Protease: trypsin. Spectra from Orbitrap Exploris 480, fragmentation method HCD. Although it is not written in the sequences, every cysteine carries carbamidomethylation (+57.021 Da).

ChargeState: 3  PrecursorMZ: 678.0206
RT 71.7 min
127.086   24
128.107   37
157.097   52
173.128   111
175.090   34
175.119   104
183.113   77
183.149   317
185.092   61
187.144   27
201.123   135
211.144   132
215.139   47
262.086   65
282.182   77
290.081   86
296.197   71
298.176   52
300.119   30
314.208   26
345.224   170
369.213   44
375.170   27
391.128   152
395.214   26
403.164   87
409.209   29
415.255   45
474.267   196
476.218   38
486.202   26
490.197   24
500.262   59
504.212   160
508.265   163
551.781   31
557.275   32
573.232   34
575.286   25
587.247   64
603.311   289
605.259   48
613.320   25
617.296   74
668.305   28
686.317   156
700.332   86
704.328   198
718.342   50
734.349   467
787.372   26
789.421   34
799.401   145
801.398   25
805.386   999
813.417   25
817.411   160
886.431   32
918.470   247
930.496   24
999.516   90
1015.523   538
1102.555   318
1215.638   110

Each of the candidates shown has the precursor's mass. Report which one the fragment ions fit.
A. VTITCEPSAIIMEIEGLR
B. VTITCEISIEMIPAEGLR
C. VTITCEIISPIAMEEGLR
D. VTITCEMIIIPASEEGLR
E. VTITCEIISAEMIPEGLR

Option C. Number of matched b and y ions: 8 for A, 12 for B, 19 for C, 9 for D and 15 for E.

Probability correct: 99%
Matched peaks:
mz,ion
157.10,internal-SP-CO
173.13,a2+
175.12,y1+
183.11,b2-H2O+
183.15,internal-PI-CO
185.09,internal-SP
187.14,internal-TI-CO
201.12,b2+
211.14,internal-PI
215.14,internal-TI
262.09,internal-TC
282.18,internal-PIA
290.08,internal-CE
296.20,b3-H2O+
298.18,internal-ISP
314.21,b3+
345.22,y3+
369.21,internal-SPIA
375.17,internal-ITC
391.13,internal-TCE
403.16,internal-CEI
415.26,b4+
474.27,y4+
476.22,internal-TITC
504.21,internal-ITCE
508.27,y9++
551.78,y10++
557.28,b5-H2O+
575.29,b5+
603.31,y5+
686.32,b6-H2O+
704.33,b6+
734.35,y6+
787.37,y7-H2O+
789.42,a7+
799.40,b7-H2O+
805.39,y7+
817.41,b7+
918.47,y8+
930.50,b8+
999.52,b9-H2O+
1015.52,y9+
1102.56,y10+
1215.64,y11+